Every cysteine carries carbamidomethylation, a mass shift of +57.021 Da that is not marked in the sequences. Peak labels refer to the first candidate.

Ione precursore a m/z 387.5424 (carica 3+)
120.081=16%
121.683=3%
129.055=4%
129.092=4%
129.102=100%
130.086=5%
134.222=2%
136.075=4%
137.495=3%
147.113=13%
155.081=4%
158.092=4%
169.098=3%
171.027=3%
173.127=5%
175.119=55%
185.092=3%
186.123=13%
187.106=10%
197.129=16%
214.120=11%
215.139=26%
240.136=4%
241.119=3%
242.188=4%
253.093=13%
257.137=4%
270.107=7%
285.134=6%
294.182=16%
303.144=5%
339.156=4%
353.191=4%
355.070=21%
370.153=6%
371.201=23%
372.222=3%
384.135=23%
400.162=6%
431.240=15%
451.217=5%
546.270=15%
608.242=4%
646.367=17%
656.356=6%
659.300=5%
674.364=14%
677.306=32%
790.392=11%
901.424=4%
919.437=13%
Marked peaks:
imm F 120.081
y1-H2O+ 129.102
y1-NH3+ 130.086
y1+ 147.113
b2+ 242.188
y2+ 294.182
y5++ 339.156
int(MDH) 384.135
int(DHF) 400.162
y3+ 431.240
y7-H2O++ 451.217
y4+ 546.270
y5-H2O+ 659.300
y5+ 677.306
y6+ 790.392
y7-H2O+ 901.424
y7+ 919.437
Candidate sequences:
  LKEIMDHFK (99%)
Mods: none; Formula: C53H85N13O14S; Calculated mass: 1159.6060 Da; Matched intensity: 48%; Bond coverage: 7 of 8; From protein: RING-type E3 ubiquitin transferase (LOC113492044, A0A7E5VA21); Protein positions: 124-132; Protein's organism: Trichoplusia ni; Observed mass: 1159.605 Da; Residues the ladder does not order: L1-K2

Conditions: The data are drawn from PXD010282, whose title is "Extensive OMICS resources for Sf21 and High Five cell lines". Organisms in this study: Spodoptera frugiperda and Trichoplusia ni. Recorded for this sample: strain: High Five; material: cells; extract: tryptic peptides, high pH reversed-phase prefractionated; method: MaxQuant Andromeda peak list, HCD FTMS. The digestion used trypsin. Fragment peaks have been charge-reduced to 1+ wherever their charge could be determined.